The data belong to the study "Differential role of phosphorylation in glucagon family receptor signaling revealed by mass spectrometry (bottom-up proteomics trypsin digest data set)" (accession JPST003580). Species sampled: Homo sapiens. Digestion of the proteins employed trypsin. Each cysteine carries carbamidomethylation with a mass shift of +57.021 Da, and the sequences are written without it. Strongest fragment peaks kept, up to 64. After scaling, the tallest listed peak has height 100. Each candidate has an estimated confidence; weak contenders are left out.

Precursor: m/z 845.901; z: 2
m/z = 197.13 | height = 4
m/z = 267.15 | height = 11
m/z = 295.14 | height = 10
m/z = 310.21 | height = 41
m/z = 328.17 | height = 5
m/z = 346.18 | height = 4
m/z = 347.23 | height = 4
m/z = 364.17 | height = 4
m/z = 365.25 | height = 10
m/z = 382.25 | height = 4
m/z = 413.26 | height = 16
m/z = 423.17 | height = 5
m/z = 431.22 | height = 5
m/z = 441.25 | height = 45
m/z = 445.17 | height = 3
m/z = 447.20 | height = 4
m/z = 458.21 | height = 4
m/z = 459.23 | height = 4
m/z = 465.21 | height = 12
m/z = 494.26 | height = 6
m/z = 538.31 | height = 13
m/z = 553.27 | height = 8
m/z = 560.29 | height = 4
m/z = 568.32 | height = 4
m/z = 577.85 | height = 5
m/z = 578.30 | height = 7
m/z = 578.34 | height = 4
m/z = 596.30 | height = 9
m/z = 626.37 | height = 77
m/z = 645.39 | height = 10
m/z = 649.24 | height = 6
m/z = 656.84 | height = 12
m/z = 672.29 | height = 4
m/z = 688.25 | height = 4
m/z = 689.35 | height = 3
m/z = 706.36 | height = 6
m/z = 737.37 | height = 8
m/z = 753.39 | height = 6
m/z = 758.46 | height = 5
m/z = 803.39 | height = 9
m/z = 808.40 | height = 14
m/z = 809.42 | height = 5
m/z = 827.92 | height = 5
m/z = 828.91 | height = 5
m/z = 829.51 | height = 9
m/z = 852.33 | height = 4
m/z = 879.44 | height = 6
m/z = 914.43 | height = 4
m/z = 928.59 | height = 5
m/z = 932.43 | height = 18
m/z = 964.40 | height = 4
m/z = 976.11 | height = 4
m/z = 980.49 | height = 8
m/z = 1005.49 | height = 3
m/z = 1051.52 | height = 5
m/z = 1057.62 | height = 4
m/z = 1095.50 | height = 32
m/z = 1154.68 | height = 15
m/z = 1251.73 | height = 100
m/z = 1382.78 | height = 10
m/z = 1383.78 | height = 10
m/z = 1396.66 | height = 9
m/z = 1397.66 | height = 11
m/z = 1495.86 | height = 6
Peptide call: FFSTLYENCFHIL
ID confidence: 0.99
Molecular formula: C81H111N17O21S | Theoretical neutral mass: 1689.7861 Da | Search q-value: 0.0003 | From protein: Exportin-5 (XPO5, Q9HAV4) | Position in protein: 839-851 | Organism: Homo sapiens | Termini: one end was not made by the enzyme
Matched peaks: 267.15 [a2] | 295.14 [b2] | 364.17 [b3-H2O] | 382.25 [y3] | 458.21 [y7-NH3++] | 465.21 [b4-H2O] | 578.30 [b5-H2O] | 689.35 [y5] | 803.39 [y6] | 914.43 [y7-H2O] | 932.43 [y7] | 1095.50 [y8] | 1396.66 [y11] | 1397.66 [y11 isotope]